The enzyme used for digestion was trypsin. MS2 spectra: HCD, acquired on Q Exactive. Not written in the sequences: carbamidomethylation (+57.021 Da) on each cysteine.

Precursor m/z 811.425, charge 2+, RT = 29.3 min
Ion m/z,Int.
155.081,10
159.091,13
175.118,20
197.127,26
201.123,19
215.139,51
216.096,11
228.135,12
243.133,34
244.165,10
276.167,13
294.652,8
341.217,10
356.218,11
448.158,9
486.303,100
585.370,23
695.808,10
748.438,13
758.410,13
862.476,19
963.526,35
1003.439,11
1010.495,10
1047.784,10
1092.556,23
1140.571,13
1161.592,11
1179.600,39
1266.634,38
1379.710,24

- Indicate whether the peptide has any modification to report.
  No modifications to list.

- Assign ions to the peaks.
  y1 = 175.118, y2 = 276.167, y4 = 486.303, y5 = 585.370, y6 = 748.438, y7 = 862.476, y8 = 963.526, y9 = 1092.556, y10 = 1179.600, y11 = 1266.634, y12 = 1379.710, b2 = 243.133, b3 = 356.218, y10-H2O = 1161.592, a2 = 215.139, internal VP = 197.127, internal LS = 201.123, internal TN = 216.096

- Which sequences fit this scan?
  - EILSSETNYVPITR (near certain)

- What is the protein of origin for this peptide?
  3,4-dihydroxy-2-butanone kinase (LOC104241834, A0A1U7XZL2, Nicotiana sylvestris), residues 249 to 262 (not unique: other genes encoding it, 2).